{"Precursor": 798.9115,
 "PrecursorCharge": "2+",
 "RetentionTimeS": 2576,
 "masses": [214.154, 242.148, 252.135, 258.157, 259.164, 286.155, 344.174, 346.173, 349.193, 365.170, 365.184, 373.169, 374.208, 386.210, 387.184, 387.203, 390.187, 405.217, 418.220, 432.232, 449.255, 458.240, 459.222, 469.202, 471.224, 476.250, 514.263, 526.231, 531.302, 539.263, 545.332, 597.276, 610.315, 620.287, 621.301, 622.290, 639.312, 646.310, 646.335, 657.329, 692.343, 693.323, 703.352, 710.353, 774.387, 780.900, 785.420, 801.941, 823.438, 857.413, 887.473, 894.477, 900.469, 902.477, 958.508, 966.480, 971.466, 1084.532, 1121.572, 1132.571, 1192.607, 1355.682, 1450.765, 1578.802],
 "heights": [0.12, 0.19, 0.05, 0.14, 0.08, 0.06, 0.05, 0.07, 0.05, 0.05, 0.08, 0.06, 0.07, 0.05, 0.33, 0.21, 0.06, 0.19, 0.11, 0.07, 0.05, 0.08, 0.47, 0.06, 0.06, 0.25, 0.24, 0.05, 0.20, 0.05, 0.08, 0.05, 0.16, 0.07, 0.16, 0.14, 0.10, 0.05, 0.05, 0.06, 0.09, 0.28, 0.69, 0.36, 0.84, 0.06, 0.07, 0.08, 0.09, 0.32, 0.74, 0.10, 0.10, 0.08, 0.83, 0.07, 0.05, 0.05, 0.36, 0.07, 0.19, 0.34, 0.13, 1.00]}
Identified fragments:
214.15 a2
242.15 b2
344.17 y2-NH3
387.20 b3-H2O
405.22 b3
418.22 y3
458.24 b4-H2O
459.22 b4-NH3
476.25 b4
531.30 y4
621.30 b5-H2O
622.29 b5-NH3
639.31 b5
646.34 y5
692.34 b6-H2O
693.32 b6-NH3
703.35 y6
710.35 b6
774.39 y7
823.44 b7
887.47 y8
894.48 b8
958.51 y9
1121.57 y10
1192.61 y11
1355.68 y12
1450.77 y13-H2O
Plausible peptides:
1) QIYAYAIAGDLGWR (prob. 99%)
Modified residues: none; Elemental formula: C75H109N19O20; Theoretical neutral mass: 1595.8096 Da; Mass error: -0.7 ppm; Explained intensity: 64%; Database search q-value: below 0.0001; Observed mass: 1595.808 Da; Residues whose order the peaks leave open: Q1-I2, G12-R14

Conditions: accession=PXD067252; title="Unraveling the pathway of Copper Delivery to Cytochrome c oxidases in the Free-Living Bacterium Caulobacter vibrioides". The material is from Caulobacter vibrioides NA1000. The digestion used trypsin. Note that the instrument was timsTOF Pro.